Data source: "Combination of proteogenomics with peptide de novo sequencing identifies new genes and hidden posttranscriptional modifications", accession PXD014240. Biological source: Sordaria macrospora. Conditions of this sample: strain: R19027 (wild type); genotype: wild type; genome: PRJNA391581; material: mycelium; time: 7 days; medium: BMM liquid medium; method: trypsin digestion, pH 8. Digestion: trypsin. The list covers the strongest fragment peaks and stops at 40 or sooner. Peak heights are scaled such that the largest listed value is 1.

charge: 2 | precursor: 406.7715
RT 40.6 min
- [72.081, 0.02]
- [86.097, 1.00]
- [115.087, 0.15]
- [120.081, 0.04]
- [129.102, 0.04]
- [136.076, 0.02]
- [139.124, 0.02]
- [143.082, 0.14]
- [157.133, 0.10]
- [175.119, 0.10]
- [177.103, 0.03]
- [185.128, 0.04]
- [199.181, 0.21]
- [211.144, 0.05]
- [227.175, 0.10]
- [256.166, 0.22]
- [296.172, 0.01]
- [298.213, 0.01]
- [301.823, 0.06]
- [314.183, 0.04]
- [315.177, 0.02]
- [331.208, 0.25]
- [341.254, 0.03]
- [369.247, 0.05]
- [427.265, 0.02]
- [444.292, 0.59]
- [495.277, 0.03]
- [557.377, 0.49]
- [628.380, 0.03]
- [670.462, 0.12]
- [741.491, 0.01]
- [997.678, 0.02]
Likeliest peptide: AAIILGVR, almost certain
Modified residues: none; Formula: C37H69N11O9; Monoisotopic mass: 811.5280 Da; Bond coverage: 6 of 7
Assigned peaks: 86.097 [imm. L/I] | 444.292 [y4] | 557.377 [y5] | 331.208 [y3] | 256.166 [b3] | 199.181 [internal II-CO] | 115.087 [a2] | 143.082 [b2] | 670.462 [y6] | 227.175 [internal II] | 157.133 [internal AI-CO] | 175.119 [y1] | 369.247 [b4] | 185.128 [internal AI] | 314.183 [y3-NH3] | 341.254 [a4] | 427.265 [y4-NH3] | 72.081 [imm. V] | 298.213 [internal AII] | 741.491 [y7]